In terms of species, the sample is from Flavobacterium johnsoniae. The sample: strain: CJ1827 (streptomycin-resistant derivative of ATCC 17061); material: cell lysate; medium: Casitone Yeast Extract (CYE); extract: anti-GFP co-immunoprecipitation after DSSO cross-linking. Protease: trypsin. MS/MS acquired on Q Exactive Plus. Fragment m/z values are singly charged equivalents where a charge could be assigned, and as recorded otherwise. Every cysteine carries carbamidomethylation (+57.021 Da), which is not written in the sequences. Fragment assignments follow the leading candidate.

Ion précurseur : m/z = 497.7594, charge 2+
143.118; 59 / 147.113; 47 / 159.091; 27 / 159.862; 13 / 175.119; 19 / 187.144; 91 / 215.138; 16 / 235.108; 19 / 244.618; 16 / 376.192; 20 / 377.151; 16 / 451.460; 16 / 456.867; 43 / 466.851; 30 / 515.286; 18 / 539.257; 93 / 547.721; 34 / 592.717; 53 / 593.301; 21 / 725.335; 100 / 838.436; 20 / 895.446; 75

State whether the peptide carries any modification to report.
No, none.

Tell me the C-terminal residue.
R (arginine).

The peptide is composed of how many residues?
A total of 8 residues.

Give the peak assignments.
175.119 y1 +R, 376.192 y3 +NS, 539.257 y4 +Y, 725.335 y5 +W, 838.436 y6 +L, 895.446 y7 +G, 159.091 imm W

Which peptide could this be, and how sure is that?
  VGLWYNSR (99%)

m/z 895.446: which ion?
That peak, m/z 895.446, is y7: the last 7 residues (GLWYNSR), charge 1+.

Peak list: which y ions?
y1, y3, y4, y5, y6 and y7.